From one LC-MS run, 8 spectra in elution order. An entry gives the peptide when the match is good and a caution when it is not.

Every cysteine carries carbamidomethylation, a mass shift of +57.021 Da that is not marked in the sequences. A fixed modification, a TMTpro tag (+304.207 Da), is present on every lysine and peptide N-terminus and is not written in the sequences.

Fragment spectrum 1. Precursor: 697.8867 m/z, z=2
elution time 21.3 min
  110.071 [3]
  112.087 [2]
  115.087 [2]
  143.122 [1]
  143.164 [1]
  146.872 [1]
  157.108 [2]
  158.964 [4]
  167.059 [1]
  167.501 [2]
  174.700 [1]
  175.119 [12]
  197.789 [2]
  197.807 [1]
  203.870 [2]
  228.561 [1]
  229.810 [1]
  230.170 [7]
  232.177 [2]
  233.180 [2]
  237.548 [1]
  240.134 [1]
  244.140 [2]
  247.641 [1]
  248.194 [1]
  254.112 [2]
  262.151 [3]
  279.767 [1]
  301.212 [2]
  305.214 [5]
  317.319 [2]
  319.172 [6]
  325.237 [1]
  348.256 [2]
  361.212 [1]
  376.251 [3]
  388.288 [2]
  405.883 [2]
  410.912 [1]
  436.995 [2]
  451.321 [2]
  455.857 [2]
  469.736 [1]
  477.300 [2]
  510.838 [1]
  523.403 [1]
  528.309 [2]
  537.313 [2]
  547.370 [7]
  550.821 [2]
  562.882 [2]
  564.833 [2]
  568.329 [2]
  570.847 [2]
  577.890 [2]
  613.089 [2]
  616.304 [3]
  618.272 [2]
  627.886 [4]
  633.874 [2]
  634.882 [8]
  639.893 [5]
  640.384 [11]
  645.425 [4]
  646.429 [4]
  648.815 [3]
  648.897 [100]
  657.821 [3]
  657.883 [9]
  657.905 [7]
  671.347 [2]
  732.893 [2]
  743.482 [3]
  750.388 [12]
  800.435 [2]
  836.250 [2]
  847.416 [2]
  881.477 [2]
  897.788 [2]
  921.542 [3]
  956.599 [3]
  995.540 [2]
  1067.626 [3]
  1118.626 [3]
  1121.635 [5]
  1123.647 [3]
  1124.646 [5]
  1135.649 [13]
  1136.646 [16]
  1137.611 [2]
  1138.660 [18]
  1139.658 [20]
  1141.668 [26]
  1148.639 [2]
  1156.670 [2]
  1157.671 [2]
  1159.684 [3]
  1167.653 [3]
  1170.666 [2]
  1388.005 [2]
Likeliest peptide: ATKS(+79.97)GSR
How sure: fairly confident
Calculated monoisotopic mass: 1393.7576 Da
Precursor mass error: +0.9 ppm
Protein: Scaffold attachment factor B1 (SAFB, Q15424)
Residues the ladder does not order: K3-S4
Peak annotations: 175.12 y1 +R; 262.15 y2 +S; 319.17 y3 +G; 376.25 b1 +A; 477.30 b2 +T; 157.11 y1-H2O; 244.14 y2-H2O; 921.54 y6-H3PO4; 348.26 a1; 648.90 parent-H3PO4++; 112.09 imm(R-NH3); 305.21 whole tag

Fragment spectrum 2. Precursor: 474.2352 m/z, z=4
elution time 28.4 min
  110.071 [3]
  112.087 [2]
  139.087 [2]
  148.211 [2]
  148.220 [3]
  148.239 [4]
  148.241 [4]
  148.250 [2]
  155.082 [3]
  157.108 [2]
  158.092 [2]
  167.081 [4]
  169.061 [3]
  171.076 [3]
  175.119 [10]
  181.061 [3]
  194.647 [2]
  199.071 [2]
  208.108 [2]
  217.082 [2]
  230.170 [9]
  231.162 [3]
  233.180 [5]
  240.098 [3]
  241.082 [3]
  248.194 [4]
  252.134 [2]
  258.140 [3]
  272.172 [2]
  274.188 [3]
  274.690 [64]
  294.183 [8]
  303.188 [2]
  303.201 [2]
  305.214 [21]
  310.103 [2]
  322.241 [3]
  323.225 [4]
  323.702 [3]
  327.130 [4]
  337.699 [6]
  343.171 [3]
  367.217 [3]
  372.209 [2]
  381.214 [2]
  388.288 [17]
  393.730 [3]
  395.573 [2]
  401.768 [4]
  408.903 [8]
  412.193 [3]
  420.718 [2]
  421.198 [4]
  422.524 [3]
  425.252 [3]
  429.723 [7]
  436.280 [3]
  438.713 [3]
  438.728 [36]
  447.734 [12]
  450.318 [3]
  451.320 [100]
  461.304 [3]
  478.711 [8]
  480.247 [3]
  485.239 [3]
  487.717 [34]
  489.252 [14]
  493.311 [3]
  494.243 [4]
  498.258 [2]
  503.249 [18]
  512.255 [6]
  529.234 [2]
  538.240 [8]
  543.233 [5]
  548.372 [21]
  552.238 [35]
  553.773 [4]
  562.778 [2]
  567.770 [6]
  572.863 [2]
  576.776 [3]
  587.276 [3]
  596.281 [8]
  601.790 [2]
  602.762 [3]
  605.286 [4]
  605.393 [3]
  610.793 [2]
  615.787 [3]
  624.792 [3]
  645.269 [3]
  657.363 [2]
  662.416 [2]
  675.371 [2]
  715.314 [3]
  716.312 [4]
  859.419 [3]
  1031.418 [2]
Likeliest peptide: RGS(+79.97)SSDEEGGPK
How sure: fairly confident
Other possibilities: RGSS(+79.97)SDEEGGPK, doubtful
Calculated monoisotopic mass: 1892.9126 Da
Precursor mass error: -0.5 ppm
Protein: A-kinase anchor protein 12 (AKAP12, Q02952)
Residues the ladder does not order: G2-S3, S4-D6
Peak annotations under the best match: 451.32 y1 +K; 548.37 y2 +P; 274.69 y2++; 605.39 y3 +G; 303.20 y3++; 662.42 y4 +G; 231.16 b1++ +R; 343.17 b3++ +GS(+79.97); 487.72 b6++ +SSD; 552.24 b7++ +E; 645.27 b9++ +EG; 294.18 b3-H3PO4++; 337.70 b4-H3PO4++; 381.21 b5-H3PO4++; 421.20 b5-H2O++; 438.73 b6-H3PO4++; 478.71 b6-H2O++; 503.25 b7-H3PO4++; 543.23 b7-H2O++; 567.77 b8-H3PO4++; 596.28 b9-H3PO4++; 624.79 b10-H3PO4++; 155.08 int. GP; 112.09 imm(R-NH3); 305.21 whole tag

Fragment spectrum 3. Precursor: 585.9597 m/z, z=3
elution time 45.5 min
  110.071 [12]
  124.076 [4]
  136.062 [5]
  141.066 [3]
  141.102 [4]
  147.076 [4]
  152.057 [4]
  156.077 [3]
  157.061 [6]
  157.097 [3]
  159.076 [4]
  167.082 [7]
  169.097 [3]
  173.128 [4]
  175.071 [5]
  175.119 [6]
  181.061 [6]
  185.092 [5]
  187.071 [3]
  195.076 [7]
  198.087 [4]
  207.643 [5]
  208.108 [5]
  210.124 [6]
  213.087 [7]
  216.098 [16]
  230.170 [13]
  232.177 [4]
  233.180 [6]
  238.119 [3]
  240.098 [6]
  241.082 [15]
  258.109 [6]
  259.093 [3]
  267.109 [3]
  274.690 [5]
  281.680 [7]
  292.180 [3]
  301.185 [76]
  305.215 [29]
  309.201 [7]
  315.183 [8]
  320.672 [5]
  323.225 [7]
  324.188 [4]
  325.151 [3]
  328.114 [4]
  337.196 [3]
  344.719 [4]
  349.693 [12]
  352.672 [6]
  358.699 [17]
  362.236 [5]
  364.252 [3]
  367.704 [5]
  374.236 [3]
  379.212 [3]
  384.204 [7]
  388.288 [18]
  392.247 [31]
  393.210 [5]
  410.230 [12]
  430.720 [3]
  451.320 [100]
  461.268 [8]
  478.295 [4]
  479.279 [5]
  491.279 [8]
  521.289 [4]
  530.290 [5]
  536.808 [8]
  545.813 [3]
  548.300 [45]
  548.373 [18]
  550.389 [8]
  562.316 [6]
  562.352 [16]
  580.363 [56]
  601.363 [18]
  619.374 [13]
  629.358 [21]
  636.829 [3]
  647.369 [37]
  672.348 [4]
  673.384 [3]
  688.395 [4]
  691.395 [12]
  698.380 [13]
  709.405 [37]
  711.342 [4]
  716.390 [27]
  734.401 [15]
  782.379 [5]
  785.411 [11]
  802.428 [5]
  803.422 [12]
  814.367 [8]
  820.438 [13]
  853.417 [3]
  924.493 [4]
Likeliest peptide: SSS(+79.97)VSSQEEK
How sure: fairly confident
Calculated monoisotopic mass: 1754.8585 Da
Precursor mass error: -0.7 ppm
Protein: Tuberin (TSC2, P49815)
Residues the ladder does not order: S3-S5, S6-Q7
Peak annotations: 451.32 y1 +K; 580.36 y2 +E; 709.41 y3 +E; 924.49 y5 +SQ; 392.25 b1 +S; 479.28 b2 +S; 562.35 y2-H2O; 281.68 y2-H2O++; 691.40 y3-H2O; 820.44 y4-NH3; 410.23 y4-H2O++; 461.27 b2-H2O; 548.30 b3-H3PO4; 647.37 b4-H3PO4; 734.40 b5-H3PO4; 814.37 b5-H2O; 364.25 a1; 305.22 whole tag

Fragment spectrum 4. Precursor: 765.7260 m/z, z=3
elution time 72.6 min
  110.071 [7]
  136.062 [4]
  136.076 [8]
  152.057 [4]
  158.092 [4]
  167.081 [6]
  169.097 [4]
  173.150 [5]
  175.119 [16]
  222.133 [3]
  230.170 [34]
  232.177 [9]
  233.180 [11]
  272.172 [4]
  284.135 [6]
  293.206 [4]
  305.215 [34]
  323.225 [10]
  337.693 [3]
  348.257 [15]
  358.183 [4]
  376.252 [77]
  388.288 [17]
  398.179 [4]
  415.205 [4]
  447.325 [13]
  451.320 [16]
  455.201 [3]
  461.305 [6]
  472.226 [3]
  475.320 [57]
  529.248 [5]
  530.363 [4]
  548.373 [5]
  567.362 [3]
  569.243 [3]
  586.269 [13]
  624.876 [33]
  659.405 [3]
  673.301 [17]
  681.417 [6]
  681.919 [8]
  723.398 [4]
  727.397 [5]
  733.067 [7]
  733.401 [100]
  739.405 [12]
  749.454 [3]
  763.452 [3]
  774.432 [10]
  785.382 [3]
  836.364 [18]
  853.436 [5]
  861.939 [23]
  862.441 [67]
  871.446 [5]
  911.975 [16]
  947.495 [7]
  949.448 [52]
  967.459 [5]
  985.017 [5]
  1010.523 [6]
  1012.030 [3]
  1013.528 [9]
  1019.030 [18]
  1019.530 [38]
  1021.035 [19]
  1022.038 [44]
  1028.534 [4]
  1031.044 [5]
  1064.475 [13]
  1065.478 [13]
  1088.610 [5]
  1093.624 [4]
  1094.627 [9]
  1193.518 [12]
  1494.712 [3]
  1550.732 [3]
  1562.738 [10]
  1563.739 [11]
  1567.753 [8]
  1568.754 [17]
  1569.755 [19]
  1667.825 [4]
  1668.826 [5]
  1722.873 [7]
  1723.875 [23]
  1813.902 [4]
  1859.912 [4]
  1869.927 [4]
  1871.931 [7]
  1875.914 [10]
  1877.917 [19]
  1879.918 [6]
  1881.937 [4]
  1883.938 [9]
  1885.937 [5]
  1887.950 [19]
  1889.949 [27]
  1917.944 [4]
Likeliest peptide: AVPKEDIYSGGGGGGS(+79.97)R
How sure: confident
Calculated monoisotopic mass: 2294.1553 Da
Precursor mass error: +0.4 ppm
Protein: Heterogeneous nuclear ribonucleoprotein A0 (HNRNPA0, Q13151)
Residues the ladder does not order: P3-E5, Y8-S16
Peak annotations: 175.12 y1 +R; 376.25 b1 +A; 475.32 b2 +V; 567.36 b5++ +PKE; 624.88 b6++ +D; 681.42 b7++ +I; 158.09 y1-NH3; 358.18 y4-H3PO4; 415.21 y5-H3PO4; 472.23 y6-H3PO4; 529.25 y7-H3PO4; 586.27 y8-H3PO4; 673.30 y9-H3PO4; 836.36 y10-H3PO4; 949.45 y11-H3PO4; 1064.48 y12-H3PO4; 1193.52 y13-H3PO4; 1722.87 y15-H3PO4; 861.94 y15-H3PO4++; 348.26 a1; 447.33 a2; 733.07 parent-H3PO4+++; 659.41 int. PKE; 774.43 int. PKED; 136.08 imm(Y); 305.22 whole tag; 681.92 b7++ isotope; 1065.48 y12-H3PO4 isotope

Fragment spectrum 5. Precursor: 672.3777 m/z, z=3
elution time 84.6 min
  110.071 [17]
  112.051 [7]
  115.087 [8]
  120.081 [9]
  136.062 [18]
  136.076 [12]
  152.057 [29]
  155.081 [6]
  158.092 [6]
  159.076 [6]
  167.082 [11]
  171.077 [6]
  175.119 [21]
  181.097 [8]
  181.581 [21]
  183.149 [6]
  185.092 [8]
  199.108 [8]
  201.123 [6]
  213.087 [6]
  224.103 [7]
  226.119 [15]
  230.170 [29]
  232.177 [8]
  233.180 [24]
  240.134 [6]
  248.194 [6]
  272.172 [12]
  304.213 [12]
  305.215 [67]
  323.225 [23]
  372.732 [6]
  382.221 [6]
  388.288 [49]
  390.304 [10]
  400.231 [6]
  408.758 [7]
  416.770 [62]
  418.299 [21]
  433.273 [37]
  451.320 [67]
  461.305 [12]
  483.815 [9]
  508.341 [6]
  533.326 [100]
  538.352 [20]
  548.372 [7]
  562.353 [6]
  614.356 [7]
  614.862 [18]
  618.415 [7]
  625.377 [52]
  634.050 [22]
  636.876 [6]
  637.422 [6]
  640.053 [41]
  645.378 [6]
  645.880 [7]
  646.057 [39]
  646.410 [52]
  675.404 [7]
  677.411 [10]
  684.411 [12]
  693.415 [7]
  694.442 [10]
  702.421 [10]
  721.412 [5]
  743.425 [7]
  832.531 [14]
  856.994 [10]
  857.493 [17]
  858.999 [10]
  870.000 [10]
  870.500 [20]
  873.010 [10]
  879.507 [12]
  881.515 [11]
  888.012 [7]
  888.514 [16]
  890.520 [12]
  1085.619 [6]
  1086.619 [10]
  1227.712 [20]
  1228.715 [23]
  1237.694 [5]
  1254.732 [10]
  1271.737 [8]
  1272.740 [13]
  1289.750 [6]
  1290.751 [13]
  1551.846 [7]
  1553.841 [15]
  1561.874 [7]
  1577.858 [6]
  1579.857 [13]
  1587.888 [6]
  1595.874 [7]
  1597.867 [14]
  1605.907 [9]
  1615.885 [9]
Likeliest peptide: LDIPTGTT(+79.97)PQRK
How sure: tentative
Other possibilities: LDIPT(+79.97)GTTPQRK, doubtful; LDIPTGT(+79.97)TPQRK, doubtful
Protein: Kinesin-like protein KIF11 (KIF11, P52732)
Peak annotations under the best match: 451.32 y1 +K; 304.21 y2++ +R; 832.53 y4 +PQ; 416.77 y4++; 418.30 b1 +L; 533.33 b2 +D; 646.41 b3 +I; 1271.74 y9-H3PO4; 1085.62 b8-H3PO4; 390.30 a1; 618.42 a3; 382.22 int. PQR; 305.22 whole tag

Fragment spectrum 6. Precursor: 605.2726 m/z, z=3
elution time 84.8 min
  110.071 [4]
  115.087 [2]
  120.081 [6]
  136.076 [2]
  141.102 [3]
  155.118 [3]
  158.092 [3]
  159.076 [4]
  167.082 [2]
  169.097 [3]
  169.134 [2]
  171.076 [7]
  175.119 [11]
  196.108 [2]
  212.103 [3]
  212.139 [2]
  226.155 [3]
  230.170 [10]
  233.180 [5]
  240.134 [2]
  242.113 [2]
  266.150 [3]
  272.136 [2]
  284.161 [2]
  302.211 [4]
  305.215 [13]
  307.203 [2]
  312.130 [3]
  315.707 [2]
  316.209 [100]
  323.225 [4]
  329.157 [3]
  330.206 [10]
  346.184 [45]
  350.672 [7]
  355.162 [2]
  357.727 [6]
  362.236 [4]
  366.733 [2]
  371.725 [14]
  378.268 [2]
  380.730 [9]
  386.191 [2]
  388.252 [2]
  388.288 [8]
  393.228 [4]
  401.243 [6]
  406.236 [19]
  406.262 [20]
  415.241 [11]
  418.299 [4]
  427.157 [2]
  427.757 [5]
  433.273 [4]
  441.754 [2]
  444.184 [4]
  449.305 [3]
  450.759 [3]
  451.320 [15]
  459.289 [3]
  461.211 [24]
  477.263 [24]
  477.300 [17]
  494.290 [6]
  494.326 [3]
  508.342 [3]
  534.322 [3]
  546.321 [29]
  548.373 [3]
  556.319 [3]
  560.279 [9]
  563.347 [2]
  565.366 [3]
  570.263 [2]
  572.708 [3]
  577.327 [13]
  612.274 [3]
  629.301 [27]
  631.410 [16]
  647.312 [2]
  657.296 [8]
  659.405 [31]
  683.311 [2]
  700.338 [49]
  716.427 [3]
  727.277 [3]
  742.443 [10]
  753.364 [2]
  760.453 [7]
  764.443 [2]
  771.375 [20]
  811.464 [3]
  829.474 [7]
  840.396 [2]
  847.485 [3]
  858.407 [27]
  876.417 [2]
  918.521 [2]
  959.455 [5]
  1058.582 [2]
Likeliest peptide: TAS(+79.97)LTSAAS(+79.97)VDGNR
How sure: confident
Calculated monoisotopic mass: 1812.7981 Da
Precursor mass error: -1.2 ppm
Protein: Protein NDRG2 (NDRG2, Q9UN36)
Residues the ladder does not order: S3-A8, G12-N13
Peak annotations: 175.12 y1 +R; 346.18 y3 +GN; 461.21 y4 +D; 560.28 y5 +V; 727.28 y6 +S(+79.97); 406.26 b1 +T; 477.30 b2 +A; 158.09 y1-NH3; 272.14 y2-NH3; 329.16 y3-NH3; 444.18 y4-NH3; 629.30 y6-H3PO4; 700.34 y7-H3PO4; 350.67 y7-H3PO4++; 771.38 y8-H3PO4; 386.19 y8-H3PO4++; 858.41 y9-H3PO4; 959.46 y10-H3PO4; 459.29 b2-H2O; 546.32 b3-H3PO4; 659.41 b4-H3PO4; 760.45 b5-H3PO4; 847.49 b6-H3PO4; 918.52 b7-H3PO4; 378.27 a1; 449.31 a2; 159.08 int. SA; 305.22 whole tag

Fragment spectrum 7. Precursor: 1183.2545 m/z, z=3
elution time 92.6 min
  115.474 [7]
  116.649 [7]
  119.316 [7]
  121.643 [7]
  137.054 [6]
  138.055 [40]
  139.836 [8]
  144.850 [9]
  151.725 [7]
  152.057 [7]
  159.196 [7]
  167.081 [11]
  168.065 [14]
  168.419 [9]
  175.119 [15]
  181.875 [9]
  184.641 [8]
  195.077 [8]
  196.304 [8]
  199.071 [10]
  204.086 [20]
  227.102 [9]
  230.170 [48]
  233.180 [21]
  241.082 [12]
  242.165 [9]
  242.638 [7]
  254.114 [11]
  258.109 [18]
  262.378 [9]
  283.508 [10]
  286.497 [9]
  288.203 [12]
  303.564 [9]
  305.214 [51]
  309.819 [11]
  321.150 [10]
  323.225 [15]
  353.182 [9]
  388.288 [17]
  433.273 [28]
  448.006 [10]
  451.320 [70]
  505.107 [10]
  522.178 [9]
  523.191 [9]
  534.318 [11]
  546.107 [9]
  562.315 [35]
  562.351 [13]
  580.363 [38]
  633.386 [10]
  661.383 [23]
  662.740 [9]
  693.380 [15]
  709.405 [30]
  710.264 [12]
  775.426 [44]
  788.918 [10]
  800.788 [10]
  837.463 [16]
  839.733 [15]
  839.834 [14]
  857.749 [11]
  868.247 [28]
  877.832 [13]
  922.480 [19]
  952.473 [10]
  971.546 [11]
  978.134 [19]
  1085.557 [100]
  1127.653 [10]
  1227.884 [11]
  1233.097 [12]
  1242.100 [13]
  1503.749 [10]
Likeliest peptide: QEVNPVRQEIES(+79.97)ETTSEEQIQEEK
How sure: doubtful
Other possibilities: QEVNPVRQEIESETTS(+79.97)EEQIQEEK, doubtful; QEVNPVRQEIESETT(+79.97)SEEQIQEEK, doubtful; QEVNPVRQEIESET(+79.97)TSEEQIQEEK, doubtful
Protein: Versican core protein (VCAN, P13611)
Peak annotations under the best match: 451.32 y1 +K; 580.36 y2 +E; 709.41 y3 +E; 837.46 y4 +Q; 433.27 b1 +Q; 562.32 b2 +E; 661.38 b3 +V; 775.43 b4 +N; 971.55 b6 +PV; 1127.65 b7 +R; 562.35 y2-H2O; 534.32 a2; 633.39 a3; 305.21 whole tag

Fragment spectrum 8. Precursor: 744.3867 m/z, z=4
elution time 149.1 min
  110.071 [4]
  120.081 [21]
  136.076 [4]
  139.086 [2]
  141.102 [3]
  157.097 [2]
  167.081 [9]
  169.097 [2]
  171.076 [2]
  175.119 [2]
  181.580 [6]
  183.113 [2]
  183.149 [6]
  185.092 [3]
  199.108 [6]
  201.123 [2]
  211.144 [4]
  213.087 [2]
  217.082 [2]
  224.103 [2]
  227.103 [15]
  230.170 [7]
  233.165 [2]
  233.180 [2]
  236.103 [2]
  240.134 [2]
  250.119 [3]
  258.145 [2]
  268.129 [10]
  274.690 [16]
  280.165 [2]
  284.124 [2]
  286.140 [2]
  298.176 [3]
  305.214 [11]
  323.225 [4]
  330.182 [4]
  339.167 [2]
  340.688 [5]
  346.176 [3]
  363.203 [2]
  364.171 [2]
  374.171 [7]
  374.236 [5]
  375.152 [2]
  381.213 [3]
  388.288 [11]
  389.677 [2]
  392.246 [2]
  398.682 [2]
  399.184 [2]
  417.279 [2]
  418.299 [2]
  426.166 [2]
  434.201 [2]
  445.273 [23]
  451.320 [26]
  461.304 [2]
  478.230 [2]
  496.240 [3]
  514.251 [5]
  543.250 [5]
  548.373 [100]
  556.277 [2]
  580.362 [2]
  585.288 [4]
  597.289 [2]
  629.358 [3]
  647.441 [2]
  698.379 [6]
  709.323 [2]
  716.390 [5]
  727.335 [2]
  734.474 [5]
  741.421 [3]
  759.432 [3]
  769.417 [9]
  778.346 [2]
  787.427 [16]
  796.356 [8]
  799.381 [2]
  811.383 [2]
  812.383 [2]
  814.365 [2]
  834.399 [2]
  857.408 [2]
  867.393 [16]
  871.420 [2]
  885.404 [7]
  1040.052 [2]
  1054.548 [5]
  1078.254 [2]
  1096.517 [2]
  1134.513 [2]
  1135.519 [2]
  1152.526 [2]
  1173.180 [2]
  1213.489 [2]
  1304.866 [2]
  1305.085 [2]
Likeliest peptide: S(+79.97)APSSAPSTPLSTDAPEFLSVPK
How sure: fairly confident
Calculated monoisotopic mass: 2973.5233 Da
Precursor mass error: -1.9 ppm
Protein: Cytoplasmic phosphatidylinositol transfer protein 1 (PITPNC1, Q9UKF7)
Residues the ladder does not order: S1-A2, P3-S4, P7-L19
Peak annotations: 451.32 y1 +K; 548.37 y2 +P; 274.69 y2++; 647.44 y3 +V; 734.47 y4 +S; 543.25 b2 +S(+79.97)A; 727.34 b4 +PS; 814.37 b5 +S; 885.40 b6 +A; 445.27 b2-H3PO4; 629.36 b4-H3PO4; 709.32 b4-H2O; 716.39 b5-H3PO4; 796.36 b5-H2O; 787.43 b6-H3PO4; 867.39 b6-H2O; 1152.53 b9-H2O; 857.41 a6; 141.10 int. AP-CO; 157.10 int. PS-CO; 167.08 int. PS-H2O; 169.10 int. AP; 183.11 int. LS-H2O; 183.15 int. PL-CO; 185.09 int. PS; 199.11 int. TP; 201.12 int. LS; 211.14 int. PL; 217.08 int. TD; 227.10 int. PE; 268.13 int. PST-H2O; 280.17 int. PLS-H2O; 284.12 int. DAP; 286.14 int. PST; 298.18 int. PLS; 374.17 int. PEF; 375.15 int. STDA; 514.25 int. PLSTD; 585.29 int. PLSTDA; 120.08 imm(F); 305.21 whole tag

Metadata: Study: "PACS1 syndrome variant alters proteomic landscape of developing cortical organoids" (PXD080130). Sample organism: Homo sapiens. The sample: material: cortical organoids. Protease used: trypsin. MS2 spectra: HCD, acquired on Orbitrap Fusion Lumos.